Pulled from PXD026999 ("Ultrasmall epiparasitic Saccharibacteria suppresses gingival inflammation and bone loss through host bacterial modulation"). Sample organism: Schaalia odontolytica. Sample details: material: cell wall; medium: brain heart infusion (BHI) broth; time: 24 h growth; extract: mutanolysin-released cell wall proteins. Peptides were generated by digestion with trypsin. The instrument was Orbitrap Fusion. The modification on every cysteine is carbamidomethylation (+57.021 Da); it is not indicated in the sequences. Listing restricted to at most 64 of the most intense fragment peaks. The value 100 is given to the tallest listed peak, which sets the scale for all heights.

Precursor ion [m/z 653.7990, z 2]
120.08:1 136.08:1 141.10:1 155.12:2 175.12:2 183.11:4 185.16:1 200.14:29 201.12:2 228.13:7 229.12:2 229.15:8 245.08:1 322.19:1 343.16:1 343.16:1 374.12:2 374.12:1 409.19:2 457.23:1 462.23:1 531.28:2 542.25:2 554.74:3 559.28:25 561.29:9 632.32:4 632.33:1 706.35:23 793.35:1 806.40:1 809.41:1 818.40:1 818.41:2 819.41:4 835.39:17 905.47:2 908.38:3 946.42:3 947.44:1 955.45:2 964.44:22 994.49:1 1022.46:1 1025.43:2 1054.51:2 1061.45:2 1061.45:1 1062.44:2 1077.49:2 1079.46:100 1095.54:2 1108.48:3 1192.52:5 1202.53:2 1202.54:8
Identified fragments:
175.12 → y1
462.23 → y4
559.28 → y5
706.35 → y6
835.39 → y7
964.44 → y8
1079.46 → y9
228.13 → b2
343.16 → b3
542.25 → y5-NH3
946.42 → y8-H2O
1061.45 → y9-H2O
1062.44 → y9-NH3
200.14 → a2
201.12 → int ID-CO
229.12 → int ID
245.08 → int DE
374.12 → int DEE
120.08 → imm F
Best match: NIDEEFPASER (high, 99%)
Modified residues: none
Elemental formula: C55H83N15O22
Precursor mass error: -0.2 ppm
Intensity explained: 72%
Cleavages seen: 7 of 10
Residues whose order the peaks leave open: N1-I2, A8-E10